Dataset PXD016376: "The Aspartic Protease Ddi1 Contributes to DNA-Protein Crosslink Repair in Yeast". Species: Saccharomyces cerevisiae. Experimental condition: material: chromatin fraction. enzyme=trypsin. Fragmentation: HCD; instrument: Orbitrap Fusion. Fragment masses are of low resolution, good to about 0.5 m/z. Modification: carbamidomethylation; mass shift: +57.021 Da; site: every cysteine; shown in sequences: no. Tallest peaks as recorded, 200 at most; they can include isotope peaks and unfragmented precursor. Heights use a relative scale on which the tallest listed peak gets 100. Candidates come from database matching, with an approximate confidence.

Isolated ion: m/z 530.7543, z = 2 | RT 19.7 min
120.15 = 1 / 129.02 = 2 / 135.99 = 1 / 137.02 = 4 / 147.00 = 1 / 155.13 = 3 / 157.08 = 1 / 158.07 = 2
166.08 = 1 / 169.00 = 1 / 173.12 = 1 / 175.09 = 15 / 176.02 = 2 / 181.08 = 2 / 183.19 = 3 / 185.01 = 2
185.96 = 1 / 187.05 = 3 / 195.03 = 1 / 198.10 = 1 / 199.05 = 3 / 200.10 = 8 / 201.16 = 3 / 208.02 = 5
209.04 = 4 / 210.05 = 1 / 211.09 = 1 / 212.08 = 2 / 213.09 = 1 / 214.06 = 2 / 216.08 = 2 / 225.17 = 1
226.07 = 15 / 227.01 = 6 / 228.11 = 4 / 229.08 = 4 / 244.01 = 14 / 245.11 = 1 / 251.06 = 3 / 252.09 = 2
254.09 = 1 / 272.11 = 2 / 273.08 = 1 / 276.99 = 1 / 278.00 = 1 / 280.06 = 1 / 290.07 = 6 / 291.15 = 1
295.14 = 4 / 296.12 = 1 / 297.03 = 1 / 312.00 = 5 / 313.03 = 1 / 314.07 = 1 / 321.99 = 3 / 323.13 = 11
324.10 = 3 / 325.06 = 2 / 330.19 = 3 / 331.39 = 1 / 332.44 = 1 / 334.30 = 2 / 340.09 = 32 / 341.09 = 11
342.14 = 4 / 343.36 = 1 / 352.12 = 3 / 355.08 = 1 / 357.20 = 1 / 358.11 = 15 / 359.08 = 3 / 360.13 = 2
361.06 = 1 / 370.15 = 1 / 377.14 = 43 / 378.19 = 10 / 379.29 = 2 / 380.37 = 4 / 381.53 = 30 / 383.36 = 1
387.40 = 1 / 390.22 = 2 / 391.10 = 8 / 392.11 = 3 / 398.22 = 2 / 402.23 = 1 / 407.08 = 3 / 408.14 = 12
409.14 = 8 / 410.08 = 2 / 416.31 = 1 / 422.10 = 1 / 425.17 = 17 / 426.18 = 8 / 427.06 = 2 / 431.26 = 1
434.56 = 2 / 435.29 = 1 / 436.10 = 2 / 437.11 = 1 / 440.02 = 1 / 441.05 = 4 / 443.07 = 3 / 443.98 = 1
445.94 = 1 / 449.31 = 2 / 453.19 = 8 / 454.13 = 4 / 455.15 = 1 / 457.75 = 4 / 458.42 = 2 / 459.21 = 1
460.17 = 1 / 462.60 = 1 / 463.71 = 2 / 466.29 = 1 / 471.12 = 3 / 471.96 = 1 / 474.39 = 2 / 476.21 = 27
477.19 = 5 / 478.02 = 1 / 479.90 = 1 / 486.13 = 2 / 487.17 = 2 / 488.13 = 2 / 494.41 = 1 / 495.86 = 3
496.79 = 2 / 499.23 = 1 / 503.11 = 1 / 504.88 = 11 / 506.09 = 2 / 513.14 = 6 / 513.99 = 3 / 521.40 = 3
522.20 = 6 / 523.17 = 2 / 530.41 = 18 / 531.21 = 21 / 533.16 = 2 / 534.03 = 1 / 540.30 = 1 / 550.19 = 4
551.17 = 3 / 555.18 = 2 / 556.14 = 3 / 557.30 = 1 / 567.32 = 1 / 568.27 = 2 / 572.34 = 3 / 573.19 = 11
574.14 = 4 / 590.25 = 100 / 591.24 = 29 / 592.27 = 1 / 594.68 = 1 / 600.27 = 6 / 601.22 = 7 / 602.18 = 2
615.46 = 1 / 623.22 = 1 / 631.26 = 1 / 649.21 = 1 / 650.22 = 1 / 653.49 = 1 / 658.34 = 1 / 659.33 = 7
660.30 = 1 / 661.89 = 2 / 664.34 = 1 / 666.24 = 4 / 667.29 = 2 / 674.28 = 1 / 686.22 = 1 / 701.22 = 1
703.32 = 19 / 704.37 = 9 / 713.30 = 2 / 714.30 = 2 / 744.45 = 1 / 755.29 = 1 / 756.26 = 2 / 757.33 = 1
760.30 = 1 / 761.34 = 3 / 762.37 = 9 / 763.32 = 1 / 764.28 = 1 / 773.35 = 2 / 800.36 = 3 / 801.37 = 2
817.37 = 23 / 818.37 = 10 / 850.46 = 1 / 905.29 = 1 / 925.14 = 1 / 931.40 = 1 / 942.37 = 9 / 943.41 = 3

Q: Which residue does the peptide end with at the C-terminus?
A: It is arginine (R).

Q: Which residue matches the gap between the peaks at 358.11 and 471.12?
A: The gap comes to 113.01. The residue that fits is leucine or isoleucine (L/I), residue mass 113.08.

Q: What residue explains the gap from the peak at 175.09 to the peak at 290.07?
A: A difference of 114.98 is observed; it matches aspartate (D), residue mass 115.03.

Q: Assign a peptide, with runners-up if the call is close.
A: ENNINVSDR
Probability: 0.99
Not ruled out: none

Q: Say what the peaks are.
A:
- 175.09: y1
- 290.07: y2
- 377.14: y3
- 476.21: y4
- 590.25: y5
- 703.32: y6
- 817.37: y7
- 244.01: b2
- 358.11: b3
- 471.12: b4
- 572.34: y5-H2O
- 573.19: y5-NH3
- 800.36: y7-NH3
- 226.07: b2-H2O
- 340.09: b3-H2O
- 453.19: b4-H2O
- 666.24: b6-H2O
- 216.08: a2
- 330.19: a3
- 378.19: y3 isotope
- 477.19: y4 isotope
- 574.14: y5-NH3 isotope
- 591.24: y5 isotope
- 704.37: y6 isotope
- 801.37: y7-NH3 isotope
- 818.37: y7 isotope

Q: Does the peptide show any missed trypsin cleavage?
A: Missed sites: 0.

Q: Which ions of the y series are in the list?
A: y1, y2, y3, y4, y5, y6 and y7.